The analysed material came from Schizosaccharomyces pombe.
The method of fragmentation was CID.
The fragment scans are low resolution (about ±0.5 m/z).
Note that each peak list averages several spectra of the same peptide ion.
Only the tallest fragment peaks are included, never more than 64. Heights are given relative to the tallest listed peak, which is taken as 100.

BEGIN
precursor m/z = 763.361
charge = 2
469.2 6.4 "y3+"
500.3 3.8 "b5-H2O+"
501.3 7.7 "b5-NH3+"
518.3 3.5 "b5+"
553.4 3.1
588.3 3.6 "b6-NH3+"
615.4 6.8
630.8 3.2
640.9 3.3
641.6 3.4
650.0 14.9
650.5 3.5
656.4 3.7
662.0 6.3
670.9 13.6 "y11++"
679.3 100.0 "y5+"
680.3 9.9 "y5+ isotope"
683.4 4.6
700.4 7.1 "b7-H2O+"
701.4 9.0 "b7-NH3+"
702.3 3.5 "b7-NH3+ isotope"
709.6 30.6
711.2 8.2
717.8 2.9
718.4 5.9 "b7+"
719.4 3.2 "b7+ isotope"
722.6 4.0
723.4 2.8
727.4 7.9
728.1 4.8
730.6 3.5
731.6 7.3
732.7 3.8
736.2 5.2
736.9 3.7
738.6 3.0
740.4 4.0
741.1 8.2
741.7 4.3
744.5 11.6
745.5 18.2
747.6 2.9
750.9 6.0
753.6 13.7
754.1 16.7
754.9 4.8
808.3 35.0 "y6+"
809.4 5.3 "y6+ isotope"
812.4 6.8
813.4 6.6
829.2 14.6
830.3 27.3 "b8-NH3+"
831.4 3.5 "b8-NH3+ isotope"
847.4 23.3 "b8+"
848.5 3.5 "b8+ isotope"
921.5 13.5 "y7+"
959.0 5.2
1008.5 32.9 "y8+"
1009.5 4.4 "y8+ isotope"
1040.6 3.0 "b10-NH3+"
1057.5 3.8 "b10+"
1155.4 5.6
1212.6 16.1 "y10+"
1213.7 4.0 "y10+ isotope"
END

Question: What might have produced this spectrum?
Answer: NAQGFSLEPIM[Oxidation]M[Oxidation]R, probability 0.99